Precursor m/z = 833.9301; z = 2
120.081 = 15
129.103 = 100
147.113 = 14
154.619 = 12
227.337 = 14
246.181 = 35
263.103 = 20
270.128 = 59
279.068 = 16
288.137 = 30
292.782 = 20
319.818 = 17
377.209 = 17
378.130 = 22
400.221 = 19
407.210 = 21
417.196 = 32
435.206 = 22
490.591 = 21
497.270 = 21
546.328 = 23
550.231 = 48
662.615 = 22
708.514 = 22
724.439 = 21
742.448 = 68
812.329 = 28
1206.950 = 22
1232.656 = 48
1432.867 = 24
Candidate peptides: {"(+27.99)-MKFDFDLPVGKDVK": "highly likely"}
Mods: formylation on the N-terminus; Mass error: +1.2 ppm; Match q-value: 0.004; Measured neutral mass: 1665.846 Da; Order not shown by the fragments: M1-K2, F5-D6, P8-V9, G10-D12
Fragment assignments:
| m/z | ion |
|---|---|
| 147.113 | y1 |
| 246.181 | y2 |
| 546.328 | y5 |
| 742.448 | y7 |
| 1232.656 | y11 |
| 288.137 | b2 |
| 435.206 | b3 |
| 550.231 | b4 |
| 812.329 | b6 |
| 129.103 | y1-H2O |
| 724.439 | y7-H2O |
| 270.128 | b2-H2O |
| 417.196 | b3-H2O |
| 407.210 | a3 |
| 263.103 | int(FD) |
| 378.130 | int(DFD) |
| 400.221 | int(VGKD) |
| 497.270 | int(PVGKD) |
| 120.081 | immonium F |

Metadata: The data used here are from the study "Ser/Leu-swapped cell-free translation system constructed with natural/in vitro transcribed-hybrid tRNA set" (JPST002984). Recorded for this sample: organism: none (cell-free translation system, Escherichia coli components); material: cell-free translation products (peptides). Proteolysis was carried out with trypsin. Fragment spectra were generated by HCD and measured on Q Exactive.